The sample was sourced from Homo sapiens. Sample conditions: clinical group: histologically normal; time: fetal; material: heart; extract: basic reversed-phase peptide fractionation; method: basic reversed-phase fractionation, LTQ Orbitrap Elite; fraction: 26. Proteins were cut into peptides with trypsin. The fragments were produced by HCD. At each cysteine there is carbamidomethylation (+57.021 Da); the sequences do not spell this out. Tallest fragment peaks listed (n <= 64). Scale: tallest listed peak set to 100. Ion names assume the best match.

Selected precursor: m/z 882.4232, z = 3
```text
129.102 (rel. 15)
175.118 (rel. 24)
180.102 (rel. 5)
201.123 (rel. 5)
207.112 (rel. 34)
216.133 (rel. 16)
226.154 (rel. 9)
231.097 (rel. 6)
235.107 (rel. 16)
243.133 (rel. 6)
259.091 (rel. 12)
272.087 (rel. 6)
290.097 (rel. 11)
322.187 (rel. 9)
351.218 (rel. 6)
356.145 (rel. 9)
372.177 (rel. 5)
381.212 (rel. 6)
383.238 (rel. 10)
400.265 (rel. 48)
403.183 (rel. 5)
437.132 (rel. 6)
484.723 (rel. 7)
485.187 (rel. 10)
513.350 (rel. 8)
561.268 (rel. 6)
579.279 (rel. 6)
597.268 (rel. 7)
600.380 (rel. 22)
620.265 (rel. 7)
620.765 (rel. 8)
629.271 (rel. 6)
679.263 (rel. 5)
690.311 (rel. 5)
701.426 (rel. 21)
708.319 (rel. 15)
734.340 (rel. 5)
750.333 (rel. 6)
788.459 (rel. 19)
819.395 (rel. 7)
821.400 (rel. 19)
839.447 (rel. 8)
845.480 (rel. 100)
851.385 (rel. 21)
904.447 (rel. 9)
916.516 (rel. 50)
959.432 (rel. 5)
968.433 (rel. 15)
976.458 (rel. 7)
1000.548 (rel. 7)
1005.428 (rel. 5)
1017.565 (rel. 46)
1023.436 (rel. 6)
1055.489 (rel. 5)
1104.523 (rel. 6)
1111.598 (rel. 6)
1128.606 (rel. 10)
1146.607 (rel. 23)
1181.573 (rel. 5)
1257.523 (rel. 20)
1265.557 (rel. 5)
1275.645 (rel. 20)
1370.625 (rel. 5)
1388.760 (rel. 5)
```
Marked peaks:
| m/z | ion |
|---|---|
| 175.118 | y1 |
| 400.265 | y3 |
| 513.350 | y4 |
| 600.380 | y5 |
| 701.426 | y6 |
| 351.218 | y6^2 |
| 788.459 | y7 |
| 845.480 | y8 |
| 916.516 | y9 |
| 1017.565 | y10 |
| 1146.607 | y11 |
| 1275.645 | y12 |
| 235.107 | b2 |
| 579.279 | b5 |
| 708.319 | b6 |
| 821.400 | b7 |
| 968.433 | b8 |
| 484.723 | b8^2 |
| 1257.523 | b11 |
| 629.271 | b11^2 |
| 1370.625 | b12 |
| 750.333 | b13^2 |
| 1023.436 | b19^2 |
| 383.238 | y3-NH3 |
| 1000.548 | y10-NH3 |
| 1128.606 | y11-H2O |
| 561.268 | b5-H2O |
| 690.311 | b6-H2O |
| 620.265 | b11-H2O^2 |
| 207.112 | a2 |
| 201.123 | SI internal |
| 216.133 | SK internal |
| 226.154 | PK internal |
| 231.097 | ET internal |
| 243.133 | EL internal |
| 259.091 | EE internal |
| 272.087 | SSD-H2O internal |
| 290.097 | SSD internal |
| 372.177 | EEL internal |
| 403.183 | SSDL internal |
| 437.132 | M[+15.9949]SSD internal |
| 620.765 | b11-H2O^2 isotope |
Possible identities: {"SFSKEELM[+15.9949]SSDLEETAGSTSIPKR": "high"}
Theoretical neutral mass: 2644.2538 Da; Precursor mass error: -2.3 ppm; Explained intensity: 80%; Protein match: Nucleolar protein 56 (NOP56, O00567); Precursor neutral mass: 2644.248 Da